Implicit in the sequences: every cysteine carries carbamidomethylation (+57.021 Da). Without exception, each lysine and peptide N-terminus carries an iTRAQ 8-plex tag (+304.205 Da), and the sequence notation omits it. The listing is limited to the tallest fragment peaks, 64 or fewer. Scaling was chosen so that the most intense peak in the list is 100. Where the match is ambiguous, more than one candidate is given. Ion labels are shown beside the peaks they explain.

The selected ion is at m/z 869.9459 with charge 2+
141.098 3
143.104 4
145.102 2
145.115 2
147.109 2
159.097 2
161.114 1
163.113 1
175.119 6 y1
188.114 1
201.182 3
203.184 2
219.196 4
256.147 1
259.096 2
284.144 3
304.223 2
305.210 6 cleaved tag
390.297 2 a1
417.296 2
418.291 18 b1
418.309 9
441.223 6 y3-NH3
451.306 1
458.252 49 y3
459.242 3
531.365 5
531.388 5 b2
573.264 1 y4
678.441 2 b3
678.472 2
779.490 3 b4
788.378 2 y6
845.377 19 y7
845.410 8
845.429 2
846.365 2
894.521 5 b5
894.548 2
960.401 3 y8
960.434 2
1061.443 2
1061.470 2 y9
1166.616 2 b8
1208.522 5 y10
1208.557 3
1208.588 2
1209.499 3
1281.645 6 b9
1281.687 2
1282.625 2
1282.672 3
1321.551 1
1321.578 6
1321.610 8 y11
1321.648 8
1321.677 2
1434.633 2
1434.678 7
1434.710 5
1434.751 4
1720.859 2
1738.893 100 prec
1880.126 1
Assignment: IIFTN(+0.98)GSQDPWR
ID confidence: 0.99
Chemical formula: C72[13C]7H119N20[15N]O23
Precursor error: -12.7 ppm
Explained intensity: 66%
Bonds covered: 9 of 11
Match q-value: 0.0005
Observed mass: 1737.877 Da

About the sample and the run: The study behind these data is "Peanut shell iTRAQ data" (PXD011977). Sample organism: Arachis hypogaea. The sample: run type: fraction series; material: shell; extract: high-pH reversed-phase peptide fraction; itraq channels: mixed treatment conditions. For digestion, trypsin was used. The data come from TripleTOF 5600.